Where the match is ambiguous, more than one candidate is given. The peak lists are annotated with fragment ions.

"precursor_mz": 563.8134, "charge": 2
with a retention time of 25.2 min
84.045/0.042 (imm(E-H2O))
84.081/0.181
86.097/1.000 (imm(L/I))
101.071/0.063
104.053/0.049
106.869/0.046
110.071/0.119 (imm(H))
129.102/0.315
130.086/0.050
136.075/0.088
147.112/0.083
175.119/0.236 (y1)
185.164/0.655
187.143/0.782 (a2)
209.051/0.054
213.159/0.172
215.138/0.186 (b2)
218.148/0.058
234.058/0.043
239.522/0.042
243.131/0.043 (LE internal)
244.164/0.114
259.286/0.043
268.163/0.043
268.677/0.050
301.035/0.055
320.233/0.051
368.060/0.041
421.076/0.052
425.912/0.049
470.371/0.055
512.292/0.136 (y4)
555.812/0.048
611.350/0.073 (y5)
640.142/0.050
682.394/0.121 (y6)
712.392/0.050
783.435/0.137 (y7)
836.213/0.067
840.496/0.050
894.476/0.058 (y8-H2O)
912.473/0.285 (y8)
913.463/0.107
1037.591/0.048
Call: TLETAVTHVR
ID confidence: 99%
Other possibilities: none
PTMs: none; Chemical formula: C48H83N15O16; Calculated mass: 1125.6142 Da; Bond coverage: 6 of 9; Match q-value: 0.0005; Protein's organism: Nitrospira moscoviensis; Observed mass: 1125.612 Da; Order not shown by the fragments: T1-L2, T7-V9

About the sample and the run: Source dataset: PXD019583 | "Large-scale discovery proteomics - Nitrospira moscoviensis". The sample is from Nitrospira moscoviensis. The sample: run type: fraction series; strain: M-1; genome: NZ_CP011801.1; material: cells; medium: NOB mineral salts medium with nitrite; setting: membrane bioreactor, steady state; extract: soluble protein fraction, high pH reversed-phase fractionated; fraction: high pH fraction 3. The peptides result from digestion with trypsin. The mass spectrometer used for acquisition was Q Exactive.